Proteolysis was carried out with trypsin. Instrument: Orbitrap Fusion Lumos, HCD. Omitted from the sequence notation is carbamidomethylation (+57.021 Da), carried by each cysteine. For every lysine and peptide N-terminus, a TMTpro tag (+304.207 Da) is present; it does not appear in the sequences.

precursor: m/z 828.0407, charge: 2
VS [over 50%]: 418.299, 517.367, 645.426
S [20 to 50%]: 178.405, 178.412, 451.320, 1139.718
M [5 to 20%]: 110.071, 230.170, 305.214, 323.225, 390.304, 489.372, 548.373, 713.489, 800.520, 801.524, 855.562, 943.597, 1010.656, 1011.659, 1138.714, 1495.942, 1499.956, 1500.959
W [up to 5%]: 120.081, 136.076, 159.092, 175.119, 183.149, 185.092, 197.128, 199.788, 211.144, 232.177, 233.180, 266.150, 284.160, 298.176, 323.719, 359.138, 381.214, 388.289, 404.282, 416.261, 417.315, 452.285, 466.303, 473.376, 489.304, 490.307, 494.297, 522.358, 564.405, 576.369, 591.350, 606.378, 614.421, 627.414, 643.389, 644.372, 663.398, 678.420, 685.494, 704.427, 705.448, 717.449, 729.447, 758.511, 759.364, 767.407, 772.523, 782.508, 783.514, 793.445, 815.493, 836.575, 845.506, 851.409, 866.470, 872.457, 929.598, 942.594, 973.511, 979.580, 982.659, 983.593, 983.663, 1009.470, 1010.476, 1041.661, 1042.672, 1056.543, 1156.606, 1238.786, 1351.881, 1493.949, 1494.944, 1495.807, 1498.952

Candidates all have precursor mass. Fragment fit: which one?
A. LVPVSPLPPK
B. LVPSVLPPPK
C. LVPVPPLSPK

A

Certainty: near certain, 99%
Fragment ions: 451.320 (y1) | 548.373 (y2) | 645.426 (y3) | 758.511 (y4) | 855.562 (y5) | 942.594 (y6) | 1041.661 (y7) | 1138.714 (y8) | 418.299 (b1) | 517.367 (b2) | 614.421 (b3) | 713.489 (b4) | 800.520 (b5) | 1010.656 (b7) | 627.414 (y3-18) | 782.508 (b5-18) | 390.304 (a1) | 489.372 (a2) | 685.494 (a4) | 772.523 (a5) | 982.659 (a7) | 183.149 (int. PL-28) | 185.092 (int. SP) | 197.128 (int. VP) | 211.144 (int. PL) | 266.150 (int. PVS-18) | 284.160 (int. PVS) | 298.176 (int. SPL) | 381.214 (int. PVSP) | 494.297 (int. PVSPL) | 591.350 (int. PVSPLP) | 305.214 (tag ion) | 801.524 (b5 isotope)